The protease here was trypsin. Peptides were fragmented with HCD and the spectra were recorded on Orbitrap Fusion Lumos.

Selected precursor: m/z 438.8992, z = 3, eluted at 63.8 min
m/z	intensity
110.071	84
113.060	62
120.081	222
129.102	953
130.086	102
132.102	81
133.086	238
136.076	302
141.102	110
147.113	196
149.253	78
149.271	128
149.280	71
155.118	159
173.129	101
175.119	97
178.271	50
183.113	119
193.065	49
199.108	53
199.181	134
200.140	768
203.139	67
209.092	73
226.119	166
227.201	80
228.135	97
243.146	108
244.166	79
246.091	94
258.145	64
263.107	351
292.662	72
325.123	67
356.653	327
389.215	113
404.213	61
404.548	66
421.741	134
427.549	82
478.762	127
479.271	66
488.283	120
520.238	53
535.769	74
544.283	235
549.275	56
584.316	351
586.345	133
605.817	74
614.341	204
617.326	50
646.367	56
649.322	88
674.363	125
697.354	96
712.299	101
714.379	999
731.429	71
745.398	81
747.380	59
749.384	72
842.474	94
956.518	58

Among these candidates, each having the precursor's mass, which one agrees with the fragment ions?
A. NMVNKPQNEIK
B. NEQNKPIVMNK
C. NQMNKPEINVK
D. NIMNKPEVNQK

D

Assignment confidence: 99%
Explained peaks:
ion	m/z
y1-H2O	129.102
y1-NH3	130.086
y1	147.113
a2	200.140
b2	228.135
y2-NH3	258.145
y3	389.215
y7^2	421.741
y8^2	478.762
y4	488.283
y9-NH3^2	535.769
y9^2	544.283
y5	617.326
y6-NH3	697.354
y6	714.379
y7	842.474
y8	956.518